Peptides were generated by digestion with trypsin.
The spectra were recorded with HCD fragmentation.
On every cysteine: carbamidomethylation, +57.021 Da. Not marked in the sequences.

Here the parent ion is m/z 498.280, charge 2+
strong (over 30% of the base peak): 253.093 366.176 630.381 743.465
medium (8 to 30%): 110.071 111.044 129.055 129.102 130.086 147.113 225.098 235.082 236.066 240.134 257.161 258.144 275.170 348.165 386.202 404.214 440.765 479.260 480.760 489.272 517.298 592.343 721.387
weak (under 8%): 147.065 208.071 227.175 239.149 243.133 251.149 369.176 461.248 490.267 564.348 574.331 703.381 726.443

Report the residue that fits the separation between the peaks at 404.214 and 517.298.
Delta = 113.084; match: leucine or isoleucine (L/I) (residue mass 113.084).

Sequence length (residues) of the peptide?
8 residues long.

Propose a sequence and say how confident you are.
1. DHLLLEQK - 99%

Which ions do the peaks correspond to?
110.071 = imm. H; 129.102 = y1-H2O; 130.086 = y1-NH3; 147.113 = y1; 225.098 = a2; 227.175 = int(LL); 235.082 = b2-H2O; 240.134 = b4(2+); 243.133 = int(LE); 251.149 = int(HL); 253.093 = b2; 257.161 = y2-H2O; 258.144 = y2-NH3; 275.170 = y2; 348.165 = b3-H2O; 366.176 = b3; 386.202 = y3-H2O; 404.214 = y3; 440.765 = y7(2+); 461.248 = b4-H2O; 479.260 = b4; 489.272 = p-H2O(2+); 517.298 = y4; 564.348 = a5; 574.331 = b5-H2O; 592.343 = b5; 630.381 = y5; 703.381 = b6-H2O; 721.387 = b6; 726.443 = y6-NH3; 743.465 = y6

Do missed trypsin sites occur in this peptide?
Zero.

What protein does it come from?
Hamartin (TSC1, Q92574), residues 920 to 927.

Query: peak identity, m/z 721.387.
Identity of m/z 721.387: b6 - the first 6 residues (DHLLLE), charge 1+.

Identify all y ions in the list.
y1, y2, y3, y4, y5, y6 and y7.